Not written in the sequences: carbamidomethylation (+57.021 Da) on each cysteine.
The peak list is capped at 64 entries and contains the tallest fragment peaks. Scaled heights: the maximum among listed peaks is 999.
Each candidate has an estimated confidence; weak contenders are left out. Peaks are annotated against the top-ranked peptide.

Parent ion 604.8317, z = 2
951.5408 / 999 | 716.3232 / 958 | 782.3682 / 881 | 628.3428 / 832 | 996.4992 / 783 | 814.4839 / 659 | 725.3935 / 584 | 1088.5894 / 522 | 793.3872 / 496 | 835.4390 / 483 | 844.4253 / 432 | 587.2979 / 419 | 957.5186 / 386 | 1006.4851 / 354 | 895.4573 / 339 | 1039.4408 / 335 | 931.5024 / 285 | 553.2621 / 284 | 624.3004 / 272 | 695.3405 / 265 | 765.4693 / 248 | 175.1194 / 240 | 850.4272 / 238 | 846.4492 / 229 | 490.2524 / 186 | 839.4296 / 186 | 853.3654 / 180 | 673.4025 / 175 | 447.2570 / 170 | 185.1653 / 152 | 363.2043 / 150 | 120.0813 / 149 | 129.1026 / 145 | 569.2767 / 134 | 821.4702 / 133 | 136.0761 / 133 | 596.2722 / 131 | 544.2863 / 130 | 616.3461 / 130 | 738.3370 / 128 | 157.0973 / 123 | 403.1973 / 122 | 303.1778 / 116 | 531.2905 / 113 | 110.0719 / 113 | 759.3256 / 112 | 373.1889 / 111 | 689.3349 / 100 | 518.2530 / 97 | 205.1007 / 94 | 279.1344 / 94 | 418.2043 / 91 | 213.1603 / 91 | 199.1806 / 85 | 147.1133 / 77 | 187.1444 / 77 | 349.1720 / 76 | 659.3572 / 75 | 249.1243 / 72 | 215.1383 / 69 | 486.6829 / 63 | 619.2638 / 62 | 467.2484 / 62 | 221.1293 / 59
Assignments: 147.1133 y1 +K, 349.1720 y3 +SD, 553.2621 y5 +GF, 624.3004 y6 +A, 695.3405 y7 +A, 782.3682 y8 +S, 895.4573 y9 +L, 996.4992 y10 +T, 213.1603 b2 +VL, 129.1026 y1-H2O, 185.1653 a2, 120.0813 imm F
Ranked matches:
1. VLTLSAAGFSDK [0.99]
PTMs: none
Theoretical neutral mass: 1207.6449 Da
Precursor error: +3.3 ppm
Share of listed intensity explained: 22%
Backbone bonds with an ion: 8 of 11
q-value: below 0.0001
Measured neutral mass: 1207.649 Da

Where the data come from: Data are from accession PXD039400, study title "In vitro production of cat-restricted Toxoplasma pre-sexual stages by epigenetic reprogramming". Organisms in this study: Homo sapiens and Toxoplasma gondii RH. The sample: strain: RH AP2XII-1 mAID / AP2XI-2 mAID; material: infected human foreskin fibroblast cells; genotype: AP2XII-1 and AP2XI-2 conditional double knockdown (auxin-inducible degron); treatment: indole-3-acetic acid (AP2 depletion); time: 48 h; medium: DMEM with 10% fetal bovine serum. Protein digestion was performed with trypsin. Instrument of acquisition: Q Exactive HF.